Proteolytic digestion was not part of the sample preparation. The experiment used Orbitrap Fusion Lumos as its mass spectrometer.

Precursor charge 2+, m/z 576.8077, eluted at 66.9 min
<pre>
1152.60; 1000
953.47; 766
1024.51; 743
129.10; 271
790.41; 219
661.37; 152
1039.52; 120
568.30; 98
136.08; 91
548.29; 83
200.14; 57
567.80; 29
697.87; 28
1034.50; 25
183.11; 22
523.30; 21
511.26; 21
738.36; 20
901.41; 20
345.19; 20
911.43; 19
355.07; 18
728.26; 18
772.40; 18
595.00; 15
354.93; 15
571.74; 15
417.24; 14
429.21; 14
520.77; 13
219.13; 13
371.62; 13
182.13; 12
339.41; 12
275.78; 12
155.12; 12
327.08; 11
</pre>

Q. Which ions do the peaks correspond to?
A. 417.24 [y3] | 548.29 [y4] | 661.37 [y5] | 790.41 [y6] | 953.47 [y7] | 1024.51 [y8] | 200.14 [b2] | 511.26 [b8++] | 772.40 [y6-H2O] | 182.13 [b2-H2O] | 183.11 [b2-NH3] | 345.19 [b3-H2O] | 567.80 [prec-H2O++] | 568.30 [prec-NH3++] | 1152.60 [prec] | 136.08 [Imm-Y]

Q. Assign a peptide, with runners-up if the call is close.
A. KAYEIMREL - 99%

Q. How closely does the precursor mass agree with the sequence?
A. Expected m/z 576.8077; deviation 0.0 ppm.

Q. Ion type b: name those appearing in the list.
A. b2 and b8.